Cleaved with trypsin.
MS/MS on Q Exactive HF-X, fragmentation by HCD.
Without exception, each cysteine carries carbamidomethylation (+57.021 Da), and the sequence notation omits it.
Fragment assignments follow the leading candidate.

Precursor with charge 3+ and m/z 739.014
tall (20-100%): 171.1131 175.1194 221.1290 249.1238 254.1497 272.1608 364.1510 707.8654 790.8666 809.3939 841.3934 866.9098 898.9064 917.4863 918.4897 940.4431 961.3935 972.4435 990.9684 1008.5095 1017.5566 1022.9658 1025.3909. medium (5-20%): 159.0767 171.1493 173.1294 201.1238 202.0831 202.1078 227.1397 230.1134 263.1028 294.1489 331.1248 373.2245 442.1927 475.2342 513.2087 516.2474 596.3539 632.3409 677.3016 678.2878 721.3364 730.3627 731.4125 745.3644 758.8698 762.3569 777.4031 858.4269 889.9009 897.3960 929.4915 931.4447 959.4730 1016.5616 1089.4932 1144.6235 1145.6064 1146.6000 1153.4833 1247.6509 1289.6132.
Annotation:
294.1489,y2
1025.3909,y9
1153.4833,y10
677.3016,y12++
762.3569,y14++
790.8666,y15++
841.3934,y16++
898.9064,y17++
972.4435,y18++
1022.9658,y19++
171.1131,b2
272.1608,b3
961.3935,y9-CH4SO
1089.4932,y10-CH4SO
1289.6132,y12-CH4SO
730.3627,y14-CH4SO++
758.8698,y15-CH4SO++
809.3939,y16-CH4SO++
866.9098,y17-CH4SO++
889.9009,y17-H2O++
940.4431,y18-CH4SO++
990.9684,y19-CH4SO++
254.1497,b3-H2O
516.2474,b5-H2O
931.4447,b10-H2O
331.1248,DTGG internal
364.1510,TFD internal
Possible sequences:
1) GITFDTGGISLKPGEGM[+15.9949]DEM[+15.9949]K [99%]
Elemental formula: C93H151N23O35S2; Explained intensity: 52%; Cleavages seen: 10 of 20; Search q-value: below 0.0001